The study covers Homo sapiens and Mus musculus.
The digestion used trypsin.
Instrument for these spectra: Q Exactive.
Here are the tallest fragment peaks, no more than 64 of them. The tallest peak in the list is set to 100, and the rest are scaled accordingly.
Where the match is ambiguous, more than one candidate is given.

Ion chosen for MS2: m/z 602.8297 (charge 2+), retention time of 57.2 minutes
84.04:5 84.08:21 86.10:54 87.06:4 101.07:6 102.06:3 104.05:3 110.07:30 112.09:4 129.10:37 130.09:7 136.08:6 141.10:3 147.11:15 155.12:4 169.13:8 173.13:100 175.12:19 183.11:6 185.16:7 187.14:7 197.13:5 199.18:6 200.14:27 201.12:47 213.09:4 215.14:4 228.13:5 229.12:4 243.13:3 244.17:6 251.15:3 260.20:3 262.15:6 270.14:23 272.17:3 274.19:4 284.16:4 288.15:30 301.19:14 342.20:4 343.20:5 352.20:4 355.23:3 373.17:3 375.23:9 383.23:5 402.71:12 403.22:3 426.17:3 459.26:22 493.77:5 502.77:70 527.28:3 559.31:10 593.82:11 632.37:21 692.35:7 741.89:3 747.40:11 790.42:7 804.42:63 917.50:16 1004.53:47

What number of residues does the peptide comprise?
Residues: 11.

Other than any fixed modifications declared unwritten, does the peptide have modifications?
No, none.

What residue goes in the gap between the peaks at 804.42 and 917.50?
Between the peaks lies a gap of 113.08, matching leucine or isoleucine (L/I), for which the residue mass is 113.08.

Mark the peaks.
- y1, 175.12
- y2, 262.15
- y3, 375.23
- y5, 632.37
- y6, 747.40
- y7, 804.42
- y7++, 402.71
- y8, 917.50
- y8++, 459.26
- y9, 1004.53
- y9++, 502.77
- y10++, 559.31
- b2, 201.12
- b3, 288.15
- y9-H2O++, 493.77
- b2-H2O, 183.11
- b3-H2O, 270.14
- b4-H2O, 383.23
- a2, 173.13
- p-H2O++, 593.82
- int EI-CO, 215.14
- int EI, 243.13
- int DKE, 373.17
- imm. E-H2O, 84.04
- imm. K-NH3, 84.08
- imm. L/I, 86.10
- imm. E, 102.06
- imm. R-NH3, 112.09

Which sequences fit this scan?
SLSLGDKEISR
Est. probability: 99%
Close rivals: none close